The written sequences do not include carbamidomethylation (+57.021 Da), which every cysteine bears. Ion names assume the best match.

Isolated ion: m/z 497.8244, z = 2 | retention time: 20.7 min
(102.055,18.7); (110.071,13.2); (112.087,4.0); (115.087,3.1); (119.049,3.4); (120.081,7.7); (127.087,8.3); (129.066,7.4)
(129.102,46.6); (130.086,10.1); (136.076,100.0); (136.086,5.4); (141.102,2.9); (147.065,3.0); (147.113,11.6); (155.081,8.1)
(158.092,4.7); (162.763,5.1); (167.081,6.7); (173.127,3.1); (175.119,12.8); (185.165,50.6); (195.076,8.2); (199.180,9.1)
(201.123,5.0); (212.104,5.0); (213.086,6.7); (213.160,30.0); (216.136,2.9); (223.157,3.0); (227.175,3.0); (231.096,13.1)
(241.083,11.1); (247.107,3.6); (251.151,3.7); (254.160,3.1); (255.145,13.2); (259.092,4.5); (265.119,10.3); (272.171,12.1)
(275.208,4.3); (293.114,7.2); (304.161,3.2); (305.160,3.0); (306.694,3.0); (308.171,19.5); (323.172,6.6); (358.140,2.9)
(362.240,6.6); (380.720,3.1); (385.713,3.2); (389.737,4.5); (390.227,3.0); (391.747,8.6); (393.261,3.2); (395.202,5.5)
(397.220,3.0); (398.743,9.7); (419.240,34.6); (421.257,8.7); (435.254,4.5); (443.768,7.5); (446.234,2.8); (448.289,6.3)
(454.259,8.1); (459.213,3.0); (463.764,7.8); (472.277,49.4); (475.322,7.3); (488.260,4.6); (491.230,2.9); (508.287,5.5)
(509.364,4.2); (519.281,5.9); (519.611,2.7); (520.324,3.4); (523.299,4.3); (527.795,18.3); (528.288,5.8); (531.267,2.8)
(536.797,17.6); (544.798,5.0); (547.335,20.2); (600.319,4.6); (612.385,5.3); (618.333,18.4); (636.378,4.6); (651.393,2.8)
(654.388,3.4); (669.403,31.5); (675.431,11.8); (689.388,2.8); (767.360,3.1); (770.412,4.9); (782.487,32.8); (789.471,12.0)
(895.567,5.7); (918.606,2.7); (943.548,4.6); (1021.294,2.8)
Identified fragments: 110.071 -> immonium H; 129.102 -> y1-H2O; 130.086 -> y1-NH3; 147.113 -> y1; 185.165 -> a2; 213.160 -> b2; 275.208 -> y2; 306.694 -> y5(2+); 308.171 -> IGH internal; 362.240 -> y3; 391.747 -> y7(2+); 395.202 -> GHIS internal; 421.257 -> LIGH internal; 448.289 -> y8(2+); 475.322 -> y4; 520.324 -> b5; 612.385 -> y5; 651.393 -> y6-H2O; 669.403 -> y6; 782.487 -> y7; 895.567 -> y8
First choice: VLIGHISKK (99%)
PTMs: none; Calculated monoisotopic mass: 993.6335 Da; Intensity explained: 32%; Bonds covered: 8 of 8; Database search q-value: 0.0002; Organism: Homo sapiens; Residues whose order the peaks leave open: none

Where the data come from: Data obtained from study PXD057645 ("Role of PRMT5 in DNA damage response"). The sample under study is from Homo sapiens. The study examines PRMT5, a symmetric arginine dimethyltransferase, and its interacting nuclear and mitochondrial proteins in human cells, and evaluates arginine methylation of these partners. Conditions of this sample: treatment: untreated. The proteins had been digested by trypsin. The instrument in this experiment was Orbitrap Exploris 240; ions were fragmented by HCD.